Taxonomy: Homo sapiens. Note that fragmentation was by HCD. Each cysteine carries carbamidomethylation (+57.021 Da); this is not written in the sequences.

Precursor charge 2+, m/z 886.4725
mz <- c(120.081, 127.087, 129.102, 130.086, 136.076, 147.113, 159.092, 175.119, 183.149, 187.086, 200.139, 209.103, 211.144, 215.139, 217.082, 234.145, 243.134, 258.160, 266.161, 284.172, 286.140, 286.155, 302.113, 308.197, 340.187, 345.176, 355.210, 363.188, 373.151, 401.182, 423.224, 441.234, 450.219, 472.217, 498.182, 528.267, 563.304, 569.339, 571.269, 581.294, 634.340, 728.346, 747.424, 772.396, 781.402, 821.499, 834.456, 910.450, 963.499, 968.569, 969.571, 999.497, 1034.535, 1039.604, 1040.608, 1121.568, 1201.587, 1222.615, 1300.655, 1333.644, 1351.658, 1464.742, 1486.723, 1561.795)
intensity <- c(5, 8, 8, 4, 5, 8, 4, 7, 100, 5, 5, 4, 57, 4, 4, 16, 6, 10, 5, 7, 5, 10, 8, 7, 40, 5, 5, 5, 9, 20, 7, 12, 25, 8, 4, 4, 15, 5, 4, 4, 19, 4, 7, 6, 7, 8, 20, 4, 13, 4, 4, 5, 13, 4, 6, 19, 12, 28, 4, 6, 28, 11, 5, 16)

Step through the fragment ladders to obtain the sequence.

In neutral form, the 2+ precursor at m/z 886.4725 has a mass of 1770.930 Da.

y-ion series, C-terminus onward, starting at 19.018 (water plus a proton):
y1 147.113: +128.095 = K
y2 234.145: +87.032 = S
y3 363.188: +129.043 = E
y4 450.219: +87.031 = S
y5 563.304: +113.085 = L/I
y6 634.340: +71.036 = A
y7 747.424: +113.084 = L/I
y8 834.456: +87.032 = S
y9 963.499: +129.043 = E
y10 1034.535: +71.036 = A
y11 1121.568: +87.033 = S
y12 1222.615: +101.047 = T
y13 1351.658: +129.043 = E
y14 1464.742: +113.084 = L/I
y15 1561.795: +97.053 = P
Remaining mass between the last y ion and MH+: 210.14 = possibly L/I + P

From a start of one proton (1.007), the b ions read from the N-terminal end:
b2 211.144: +210.137 = possibly L/I + P
b3 308.197: +97.053 = P

These steps get as far as (210.137 Da)PLETSAESLALSESK, leaving the gaps open. L is written for L/I.

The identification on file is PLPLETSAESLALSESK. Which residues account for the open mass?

Gap 210.137 -> PL (210.137)
The peptide's calculated mass is 1770.925 Da.

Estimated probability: 0.99
Peak identities: y1-H2O = 129.102, y1-NH3 = 130.086, y1 = 147.113, a2 = 183.149, b2 = 211.144, internal LE-CO = 215.139, internal ES = 217.082, y2 = 234.145, internal LE = 243.134, b3 = 308.197, internal PLE = 340.187, y3-H2O = 345.176, y3 = 363.188, internal PLET = 441.234, y4 = 450.219, internal PLETS = 528.267, y5 = 563.304, y6 = 634.340, y7 = 747.424, y15-H2O++ = 772.396, y15++ = 781.402, y8 = 834.456, y9 = 963.499, y10 = 1034.535, y11 = 1121.568, y12 = 1222.615, y13-H2O = 1333.644, y13 = 1351.658, y14 = 1464.742, y15 = 1561.795